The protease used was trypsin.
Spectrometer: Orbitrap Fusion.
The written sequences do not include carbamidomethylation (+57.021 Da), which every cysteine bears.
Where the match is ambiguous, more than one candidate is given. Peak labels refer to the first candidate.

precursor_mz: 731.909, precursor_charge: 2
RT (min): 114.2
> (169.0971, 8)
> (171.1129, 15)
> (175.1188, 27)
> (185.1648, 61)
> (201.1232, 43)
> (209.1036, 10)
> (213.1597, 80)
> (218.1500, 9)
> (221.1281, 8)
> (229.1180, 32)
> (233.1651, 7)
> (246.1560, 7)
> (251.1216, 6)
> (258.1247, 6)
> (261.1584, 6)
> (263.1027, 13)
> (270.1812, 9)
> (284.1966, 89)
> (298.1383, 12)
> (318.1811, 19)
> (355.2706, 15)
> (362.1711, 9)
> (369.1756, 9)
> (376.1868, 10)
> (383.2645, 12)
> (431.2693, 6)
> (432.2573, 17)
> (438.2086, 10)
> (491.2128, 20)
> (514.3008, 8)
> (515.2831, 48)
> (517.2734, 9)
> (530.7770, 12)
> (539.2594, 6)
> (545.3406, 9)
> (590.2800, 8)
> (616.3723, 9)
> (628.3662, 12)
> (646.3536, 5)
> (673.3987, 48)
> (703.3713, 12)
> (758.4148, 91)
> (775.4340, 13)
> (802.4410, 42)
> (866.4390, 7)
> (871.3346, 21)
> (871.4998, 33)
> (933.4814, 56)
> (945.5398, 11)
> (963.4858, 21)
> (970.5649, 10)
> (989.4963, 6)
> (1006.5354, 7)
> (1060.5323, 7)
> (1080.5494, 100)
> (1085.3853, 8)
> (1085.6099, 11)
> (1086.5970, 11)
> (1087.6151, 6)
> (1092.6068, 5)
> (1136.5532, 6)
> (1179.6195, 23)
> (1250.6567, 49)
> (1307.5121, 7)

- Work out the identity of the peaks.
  {"y10+": 1080.5494, "b3+": 284.1966, "b2+": 213.1597, "a2+": 185.1648, "y9+": 933.4814, "y12+": 1250.6567, "y7+": 673.3987, "internal TV": 201.1232, "y8+": 802.4410, "y1+": 175.1188, "y11+": 1179.6195, "internal AVF": 318.1811, "y4+": 432.2573, "internal VA": 171.1129, "a4+": 355.2706, "b4+": 383.2645, "y5+": 545.3406, "y6+": 616.3723, "internal VAV": 270.1812}

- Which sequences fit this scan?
  IVAVFMEGALGTVR
Probability correct: 99%
Probable second peptide in the scan: HASAATGCDMTFGLFLPAEAK, 3+, precursor 732.34. Ions: b2+ 209.1036, y2+ 218.1500, b5+ 438.2086, y5+ 515.2831, b6+ 539.2594, y6+ 628.3662, y7+ 775.4340, b9+ 871.3346, y9+ 945.5398, y10+ 1092.6068, b13+ 1307.5121